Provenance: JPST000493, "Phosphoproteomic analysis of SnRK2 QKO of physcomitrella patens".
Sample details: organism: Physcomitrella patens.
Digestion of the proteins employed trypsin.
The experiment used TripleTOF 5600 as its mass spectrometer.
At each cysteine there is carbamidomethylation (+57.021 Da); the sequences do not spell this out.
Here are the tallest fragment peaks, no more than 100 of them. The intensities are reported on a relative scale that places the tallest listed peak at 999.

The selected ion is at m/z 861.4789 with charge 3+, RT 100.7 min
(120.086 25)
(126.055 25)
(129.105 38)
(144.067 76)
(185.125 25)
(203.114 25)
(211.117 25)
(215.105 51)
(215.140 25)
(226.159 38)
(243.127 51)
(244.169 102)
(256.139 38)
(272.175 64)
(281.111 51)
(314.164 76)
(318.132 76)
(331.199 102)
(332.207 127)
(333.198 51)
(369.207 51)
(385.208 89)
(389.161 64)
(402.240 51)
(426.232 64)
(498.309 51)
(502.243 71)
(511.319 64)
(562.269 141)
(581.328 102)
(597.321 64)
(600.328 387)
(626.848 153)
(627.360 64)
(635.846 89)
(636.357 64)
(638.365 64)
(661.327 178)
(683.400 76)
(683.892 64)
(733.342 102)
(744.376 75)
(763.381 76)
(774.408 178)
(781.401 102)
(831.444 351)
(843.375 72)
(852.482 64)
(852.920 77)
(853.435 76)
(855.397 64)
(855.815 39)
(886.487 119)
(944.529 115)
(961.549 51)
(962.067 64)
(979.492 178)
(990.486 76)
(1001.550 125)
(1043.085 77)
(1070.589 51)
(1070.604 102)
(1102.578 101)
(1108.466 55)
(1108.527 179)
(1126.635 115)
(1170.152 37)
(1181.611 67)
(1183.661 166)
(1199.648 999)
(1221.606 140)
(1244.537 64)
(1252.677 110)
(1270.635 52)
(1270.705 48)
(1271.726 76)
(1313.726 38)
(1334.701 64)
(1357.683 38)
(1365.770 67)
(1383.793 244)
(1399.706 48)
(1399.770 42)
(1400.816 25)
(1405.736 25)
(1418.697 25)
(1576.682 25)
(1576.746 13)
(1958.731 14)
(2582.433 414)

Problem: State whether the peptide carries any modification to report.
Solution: No modification to report.

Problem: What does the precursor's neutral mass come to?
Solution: 2581.415 Da, where the mass equals 3 times (m/z − 1.00728).

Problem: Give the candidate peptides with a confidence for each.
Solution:
#1 VDVALTGSQKALSLPTGLGIVCASPK | 0.99

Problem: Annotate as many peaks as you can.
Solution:
215.105	b2
215.140	int. LT
244.169	y2
331.199	y3
385.208	b4
402.240	y4
562.269	y5
581.328	b6-H2O
600.328	y12²⁺
626.848	b13-H2O²⁺
635.846	b13²⁺
661.327	y6
683.400	b14-H2O²⁺
683.892	b14-NH3²⁺
774.408	y7
831.444	y8
853.435	b9-H2O
855.815	prec-NH3³⁺
944.529	y9
961.549	b20²⁺
1001.550	y10
1043.085	y21²⁺
1070.589	b11
1102.578	y11
1126.635	b23²⁺
1170.152	b24²⁺
1181.611	y12-H2O
1183.661	b12
1199.648	y12
1252.677	b13-H2O
1270.705	b13
1365.770	b14-H2O
1383.793	b14
1399.770	y14
2582.433	prec

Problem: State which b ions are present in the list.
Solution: b2, b4, b11, b12, b13, b14, b20, b23 and b24.